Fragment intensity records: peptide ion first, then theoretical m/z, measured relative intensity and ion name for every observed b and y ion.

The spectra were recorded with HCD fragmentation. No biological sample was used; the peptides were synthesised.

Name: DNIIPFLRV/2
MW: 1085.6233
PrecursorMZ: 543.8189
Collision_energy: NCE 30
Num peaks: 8
230.077 519 b(2)+
316.200 60 y(5)++
343.161 500 b(3)+
456.245 60 b(4)+
534.340 20 y(4)+
631.393 999 y(5)+
744.477 220 y(6)+
857.561 50 y(7)+

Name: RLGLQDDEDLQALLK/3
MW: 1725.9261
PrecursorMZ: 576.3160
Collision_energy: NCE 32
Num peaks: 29
147.113 310 y(1)+
260.197 290 y(2)+
270.192 140 b(2)+
284.682 70 b(5)++
327.214 280 b(3)+
342.195 20 b(6)++
343.234 40 y(6)++
373.281 170 y(3)+
399.709 10 b(7)++
440.298 999 b(4)+
444.318 400 y(4)+
464.230 30 b(8)++
521.744 50 b(9)++
568.357 579 b(5)+
572.377 460 y(5)+
578.286 50 b(10)++
642.315 40 b(11)++
677.833 70 b(12)++
683.383 400 b(6)+
685.461 390 y(6)+
798.410 579 b(7)+
800.488 649 y(7)+
927.453 120 b(8)+
929.530 260 y(8)+
1042.480 490 b(9)+
1044.557 120 y(9)+
1155.564 70 b(10)+
1159.584 160 y(10)+
1354.660 10 b(12)+

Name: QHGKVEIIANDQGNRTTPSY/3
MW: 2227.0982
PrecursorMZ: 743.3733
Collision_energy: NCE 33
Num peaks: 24
182.081 260 y(1)+
266.125 150 b(2)+
269.113 410 y(2)+
323.146 120 b(3)+
366.166 999 y(3)+
396.722 60 b(7)++
451.241 30 b(4)+
453.264 30 b(8)++
467.214 70 y(4)+
512.246 20 y(9)++
550.310 40 b(5)+
603.317 30 b(11)++
679.352 110 b(6)+
724.362 60 y(6)+
792.436 110 b(7)+
838.405 80 y(7)+
895.427 609 y(8)+
931.977 60 b(17)++
976.557 30 b(9)+
1023.485 310 y(9)+
1138.512 220 y(10)+
1252.555 290 y(11)+
1323.592 270 y(12)+
1436.676 40 y(13)+

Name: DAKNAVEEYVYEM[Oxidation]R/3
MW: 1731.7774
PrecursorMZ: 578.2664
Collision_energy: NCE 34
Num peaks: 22
175.119 120 y(1)+
187.071 40 b(2)+
250.627 10 b(5)++
300.161 30 b(6)++
307.634 130 y(4)++
315.166 40 b(3)+
322.154 190 y(2)+
357.168 60 y(5)++
364.682 50 b(7)++
429.209 130 b(4)+
438.700 20 y(6)++
451.197 300 y(3)+
500.246 310 b(5)+
599.315 220 b(6)+
614.260 999 y(4)+
713.329 350 y(5)+
728.357 140 b(7)+
857.400 260 b(8)+
876.392 110 y(6)+
1005.435 40 y(7)+
1020.463 80 b(9)+
1134.477 20 y(8)+

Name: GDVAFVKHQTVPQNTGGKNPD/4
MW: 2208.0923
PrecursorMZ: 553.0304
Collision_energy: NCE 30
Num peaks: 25
134.045 170 y(1)+
173.056 180 b(2)+
231.098 669 y(2)+
272.124 440 b(3)+
294.143 40 y(6)++
343.161 200 b(4)+
344.667 100 y(7)++
345.140 180 y(3)+
473.235 70 y(4)+
490.230 100 b(5)+
491.759 50 b(9)++
530.257 240 y(5)+
541.614 40 b(15)+++
542.283 150 b(10)++
587.278 999 y(6)+
589.298 130 b(6)+
591.817 400 b(11)++
622.327 50 b(18)+++
640.343 120 b(12)++
688.326 180 y(7)+
704.373 370 b(13)++
761.394 210 b(14)++
802.369 110 y(8)+
1083.558 30 b(10)+
1182.627 220 b(11)+

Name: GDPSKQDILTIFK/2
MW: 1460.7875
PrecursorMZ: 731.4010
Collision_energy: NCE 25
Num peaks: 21
147.113 30 y(1)+
294.181 90 y(2)+
357.140 10 b(4)+
407.265 20 y(3)+
508.313 30 y(4)+
528.272 10 b(10)++
553.334 30 y(9)++
596.850 10 y(10)++
621.397 20 y(5)+
645.377 999 y(11)++
702.890 20 y(12)++
728.321 20 b(7)+
734.481 30 y(6)+
841.405 10 b(8)+
849.508 30 y(7)+
954.489 20 b(9)+
977.567 70 y(8)+
1055.537 20 b(10)+
1105.662 10 y(9)+
1168.621 30 b(11)+
1192.694 10 y(10)+